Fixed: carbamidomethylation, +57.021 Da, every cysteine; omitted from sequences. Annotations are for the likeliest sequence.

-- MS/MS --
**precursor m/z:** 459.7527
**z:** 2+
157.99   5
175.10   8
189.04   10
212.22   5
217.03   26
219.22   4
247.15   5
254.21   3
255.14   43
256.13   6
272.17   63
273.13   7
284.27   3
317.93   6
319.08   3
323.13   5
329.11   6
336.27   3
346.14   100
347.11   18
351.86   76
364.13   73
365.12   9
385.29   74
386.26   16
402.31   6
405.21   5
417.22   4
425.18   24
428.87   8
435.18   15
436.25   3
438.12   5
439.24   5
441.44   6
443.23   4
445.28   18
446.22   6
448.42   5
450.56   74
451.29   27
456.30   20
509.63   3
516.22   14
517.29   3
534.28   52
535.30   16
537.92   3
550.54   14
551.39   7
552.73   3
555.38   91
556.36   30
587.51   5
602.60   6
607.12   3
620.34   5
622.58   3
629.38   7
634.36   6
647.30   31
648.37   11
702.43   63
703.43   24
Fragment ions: {"y1+ +R": 175.10, "y2+ +P": 272.17, "y3+ +L": 385.29, "y4+ +A": 456.30, "y5+ +V": 555.38, "y6+ +F": 702.43, "y6++": 351.86, "b2+ +DT": 217.03, "b3+ +F": 364.13, "b5+ +VA": 534.28, "b6+ +L": 647.30, "y2-H2O+": 254.21, "y2-NH3+": 255.14, "b3-H2O+": 346.14, "b4-H2O+": 445.28, "b5-H2O+": 516.22, "b6-H2O+": 629.38, "a2+": 189.04, "a4+": 435.18, "p-H2O++": 450.56, "b3+ 13C": 365.12, "y3+ 13C": 386.26, "b4-H2O+ 13C": 446.22, "b5-H2O+ 13C": 517.29, "b5+ 13C": 535.30, "y5+ 13C": 556.36, "b6+ 13C": 648.37, "y6+ 13C": 703.43}
Match: DTFVALPR
Confidence: 99%
Modifications: none
Calculated mass: 917.4971 Da
Protein: Sulfotransferase (CHLRE_09g387250v5, A8IZI4)
Residues: 67-74
Species: Chlamydomonas reinhardtii
Observed mass: 917.491 Da
Residues whose order the peaks leave open: D1-T2

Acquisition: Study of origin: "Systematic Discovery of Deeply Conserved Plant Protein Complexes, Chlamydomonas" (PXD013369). Organism: Chlamydomonas reinhardtii. Digestion: trypsin. Fragment masses are of low resolution, good to about 0.5 m/z.